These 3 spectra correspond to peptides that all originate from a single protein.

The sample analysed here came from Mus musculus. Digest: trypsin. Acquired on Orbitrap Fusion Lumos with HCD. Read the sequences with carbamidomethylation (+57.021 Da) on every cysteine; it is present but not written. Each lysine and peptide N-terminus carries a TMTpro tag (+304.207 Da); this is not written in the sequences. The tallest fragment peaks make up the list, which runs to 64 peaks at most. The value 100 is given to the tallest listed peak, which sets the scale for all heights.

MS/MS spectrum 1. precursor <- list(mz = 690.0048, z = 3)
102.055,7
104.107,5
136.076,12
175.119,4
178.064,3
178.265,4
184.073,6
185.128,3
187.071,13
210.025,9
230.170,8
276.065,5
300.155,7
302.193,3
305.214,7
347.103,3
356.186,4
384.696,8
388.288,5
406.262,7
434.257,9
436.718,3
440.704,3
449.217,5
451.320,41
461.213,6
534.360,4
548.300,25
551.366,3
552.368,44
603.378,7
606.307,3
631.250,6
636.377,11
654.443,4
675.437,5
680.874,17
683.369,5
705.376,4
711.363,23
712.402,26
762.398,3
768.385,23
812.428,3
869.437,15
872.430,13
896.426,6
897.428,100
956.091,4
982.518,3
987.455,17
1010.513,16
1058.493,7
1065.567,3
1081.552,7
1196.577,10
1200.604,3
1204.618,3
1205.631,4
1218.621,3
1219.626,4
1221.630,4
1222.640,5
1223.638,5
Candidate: ENYGELADCCTK (99%)
Identified fragments:
* 451.32 = y1
* 552.37 = y2
* 712.40 = y3
* 872.43 = y4
* 436.72 = y4^2
* 987.46 = y5
* 1058.49 = y6
* 434.26 = b1
* 548.30 = b2
* 711.36 = b3
* 768.39 = b4
* 897.43 = b5
* 1010.51 = b6
* 1081.55 = b7
* 1196.58 = b8
* 534.36 = y2-H2O
* 406.26 = a1
* 683.37 = a3
* 869.44 = a5
* 982.52 = a6
* 185.13 = int LA
* 187.07 = int GE
* 276.07 = int DC
* 300.16 = int GEL
* 347.10 = int ADC
* 102.06 = E immonium
* 136.08 = Y immonium
* 305.21 = tag ion

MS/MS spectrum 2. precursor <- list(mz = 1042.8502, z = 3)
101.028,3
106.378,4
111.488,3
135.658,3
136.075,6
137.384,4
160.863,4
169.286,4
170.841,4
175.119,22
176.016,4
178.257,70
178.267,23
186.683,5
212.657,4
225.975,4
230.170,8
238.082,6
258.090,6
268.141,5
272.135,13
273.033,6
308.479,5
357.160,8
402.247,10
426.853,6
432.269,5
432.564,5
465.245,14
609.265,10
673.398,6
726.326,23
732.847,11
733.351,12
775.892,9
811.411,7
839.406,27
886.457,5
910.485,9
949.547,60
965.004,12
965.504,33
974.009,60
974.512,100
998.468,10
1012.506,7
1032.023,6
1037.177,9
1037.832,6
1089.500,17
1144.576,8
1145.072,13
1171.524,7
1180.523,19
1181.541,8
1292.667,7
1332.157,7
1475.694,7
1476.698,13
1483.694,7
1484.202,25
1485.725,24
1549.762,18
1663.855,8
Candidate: CCTLPEDQRLPCVEDYLSAILNR (99%)
Identified fragments:
* 175.12 = y1
* 402.25 = y3
* 673.40 = y6
* 949.55 = y8
* 1549.76 = y13
* 974.01 = y16^2
* 1144.58 = y19^2
* 465.25 = b1
* 726.33 = b3
* 839.41 = b4
* 1180.52 = b7
* 732.85 = b9^2
* 1089.50 = b15^2
* 1476.70 = b22^2
* 272.14 = y2-NH3
* 965.00 = y16-H2O^2
* 965.50 = y16-NH3^2
* 811.41 = a4
* 1037.18 = prec-NH3^3
* 258.09 = int PC
* 357.16 = int PCV
* 136.08 = Y immonium
* 733.35 = b9^2 M+1
* 974.51 = y16^2 M+1
* 1145.07 = y19^2 M+1

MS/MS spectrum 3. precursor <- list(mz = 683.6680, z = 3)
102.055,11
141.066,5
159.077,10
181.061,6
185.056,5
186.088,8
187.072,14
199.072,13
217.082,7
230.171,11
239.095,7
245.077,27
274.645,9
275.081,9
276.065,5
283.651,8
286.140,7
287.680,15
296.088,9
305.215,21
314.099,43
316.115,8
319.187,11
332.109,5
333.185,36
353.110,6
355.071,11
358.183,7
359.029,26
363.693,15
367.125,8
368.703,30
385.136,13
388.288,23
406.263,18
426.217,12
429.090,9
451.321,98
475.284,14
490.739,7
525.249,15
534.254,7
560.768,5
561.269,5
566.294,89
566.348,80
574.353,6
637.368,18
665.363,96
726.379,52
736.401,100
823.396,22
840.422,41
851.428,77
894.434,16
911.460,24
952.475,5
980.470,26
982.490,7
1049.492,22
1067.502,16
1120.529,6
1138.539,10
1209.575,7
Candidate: TCVADESAANCDK (99%)
Identified fragments:
* 451.32 = y1
* 566.35 = y2
* 726.38 = y3
* 363.69 = y3^2
* 840.42 = y4
* 911.46 = y5
* 982.49 = y6
* 406.26 = b1
* 566.29 = b2
* 665.36 = b3
* 736.40 = b4
* 851.43 = b5
* 980.47 = b6
* 1067.50 = b7
* 1138.54 = b8
* 1209.58 = b9
* 823.40 = y4-NH3
* 894.43 = y5-NH3
* 1049.49 = b7-H2O
* 1120.53 = b8-H2O
* 637.37 = a3
* 952.48 = a6
* 141.07 = int SA-H2O
* 159.08 = int SA
* 186.09 = int AN
* 187.07 = int AD
* 199.07 = int ES-H2O
* 217.08 = int ES
* 245.08 = int DE
* 275.08 = int NC
* 276.07 = int CD
* 286.14 = int VAD
* 314.10 = int DES-H2O
* 316.12 = int ADE
* 332.11 = int DES
* 102.06 = E immonium
* 305.22 = tag ion

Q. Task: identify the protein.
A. Albumin (Alb, P07724).

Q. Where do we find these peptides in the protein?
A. TCVADESAANCDK (76-88), ENYGELADCCTK (106-117), CCTLPEDQRLPCVEDYLSAILNR (461-483).

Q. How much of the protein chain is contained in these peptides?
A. Coverage: 48 of 608 residues, 8%.